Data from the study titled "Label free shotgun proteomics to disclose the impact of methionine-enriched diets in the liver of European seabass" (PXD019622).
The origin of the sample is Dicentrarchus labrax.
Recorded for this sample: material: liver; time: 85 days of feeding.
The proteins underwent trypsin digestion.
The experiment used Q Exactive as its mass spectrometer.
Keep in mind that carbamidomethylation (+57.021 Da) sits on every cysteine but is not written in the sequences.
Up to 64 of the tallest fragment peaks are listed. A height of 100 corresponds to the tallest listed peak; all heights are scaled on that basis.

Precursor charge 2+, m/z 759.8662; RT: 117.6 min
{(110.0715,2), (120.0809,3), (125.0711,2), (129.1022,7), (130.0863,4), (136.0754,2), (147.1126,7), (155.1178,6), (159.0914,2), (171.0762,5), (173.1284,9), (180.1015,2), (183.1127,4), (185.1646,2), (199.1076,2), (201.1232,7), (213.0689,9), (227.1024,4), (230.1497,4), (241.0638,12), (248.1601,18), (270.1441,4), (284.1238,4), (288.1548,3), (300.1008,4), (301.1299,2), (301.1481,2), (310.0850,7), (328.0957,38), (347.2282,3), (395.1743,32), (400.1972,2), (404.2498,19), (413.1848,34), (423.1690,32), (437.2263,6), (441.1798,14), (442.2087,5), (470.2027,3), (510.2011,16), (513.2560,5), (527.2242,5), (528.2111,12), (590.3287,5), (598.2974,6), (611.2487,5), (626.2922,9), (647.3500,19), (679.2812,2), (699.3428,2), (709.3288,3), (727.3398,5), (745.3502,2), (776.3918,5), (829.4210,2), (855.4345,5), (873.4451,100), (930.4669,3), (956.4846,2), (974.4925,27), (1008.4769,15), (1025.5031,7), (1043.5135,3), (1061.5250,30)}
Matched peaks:
y1 +K	147.1126
y2 +T	248.1601
y3 +V	347.2282
y4 +G	404.2498
y5 +W	590.3287
y6 +G	647.3500
y7 +E	776.3918
y8 +P	873.4451
y8++	437.2263
y9 +T	974.4925
y10 +S	1061.5250
y1-H2O	129.1022
y1-NH3	130.0863
y2-H2O	230.1497
y8-H2O	855.4345
y9-H2O	956.4846
y10-H2O	1043.5135
b5-H2O	527.2242
internal SL-CO	173.1284
internal SL-H2O	183.1127
internal TP	199.1076
internal SL	201.1232
internal PE	227.1024
internal SLS-H2O	270.1441
internal PEG	284.1238
internal SLS	288.1548
internal GWG	301.1299
internal GWGV	400.1972
internal PEGW	470.2027
internal PEGWGV	626.2922
immonium W	159.0914
Likeliest peptide: CPSLSTPEGWGVTK, probability 0.99
Mods: only the fixed ones; Formula: C66H103N17O22S; Calculated mass: 1517.7184 Da; Precursor mass error: -0.4 ppm; Protein match: Hcy-binding domain-containing protein (A0A8C4IDY6); Species: Dicentrarchus labrax; Precursor neutral mass: 1517.718 Da; Residues the ladder does not order: C1-L4